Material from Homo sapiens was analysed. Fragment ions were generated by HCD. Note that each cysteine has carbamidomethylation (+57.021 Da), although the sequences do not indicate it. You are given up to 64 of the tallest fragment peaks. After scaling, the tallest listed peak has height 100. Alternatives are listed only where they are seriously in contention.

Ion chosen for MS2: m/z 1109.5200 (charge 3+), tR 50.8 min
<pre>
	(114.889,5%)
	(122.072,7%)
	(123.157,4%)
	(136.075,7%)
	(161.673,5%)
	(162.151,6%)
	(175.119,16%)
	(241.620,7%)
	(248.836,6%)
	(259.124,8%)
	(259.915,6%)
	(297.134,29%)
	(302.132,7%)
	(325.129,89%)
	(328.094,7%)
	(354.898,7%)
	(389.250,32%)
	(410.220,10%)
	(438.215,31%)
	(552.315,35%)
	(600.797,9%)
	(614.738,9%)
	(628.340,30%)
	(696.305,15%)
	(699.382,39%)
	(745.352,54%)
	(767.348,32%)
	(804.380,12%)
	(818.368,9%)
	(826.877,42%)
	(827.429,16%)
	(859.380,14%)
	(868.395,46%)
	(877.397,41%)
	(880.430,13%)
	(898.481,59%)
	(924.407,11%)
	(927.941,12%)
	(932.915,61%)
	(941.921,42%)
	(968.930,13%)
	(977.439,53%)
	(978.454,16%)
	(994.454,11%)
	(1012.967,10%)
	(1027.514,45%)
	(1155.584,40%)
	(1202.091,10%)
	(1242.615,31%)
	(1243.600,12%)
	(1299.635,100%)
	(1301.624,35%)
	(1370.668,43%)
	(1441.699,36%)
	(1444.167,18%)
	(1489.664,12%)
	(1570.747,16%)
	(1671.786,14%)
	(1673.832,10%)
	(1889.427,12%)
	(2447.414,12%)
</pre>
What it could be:
1) (carb)-FHIGSNALNHTEQYTEAAGSQEAQFYTLR (prob. 99%)
Molecular formula: C145H212N42O49; Calculated mass: 3325.5388 Da; Mass error: -0.2 ppm; Share of listed intensity explained: 37%; From protein: Xaa-Arg dipeptidase (PM20D2, Q8IYS1); Protein's organism: Homo sapiens
Marked peaks:
y1+: 175.119
y3+: 389.250
y4+: 552.315
y5+: 699.382
y6+: 827.429
y7+: 898.481
y8+: 1027.514
y9+: 1155.584
y10+: 1242.615
y11+: 1299.635
y12+: 1370.668
y13+: 1441.699
y14+: 1570.747
y15+: 1671.786
TEA internal: 302.132
immonium Y: 136.075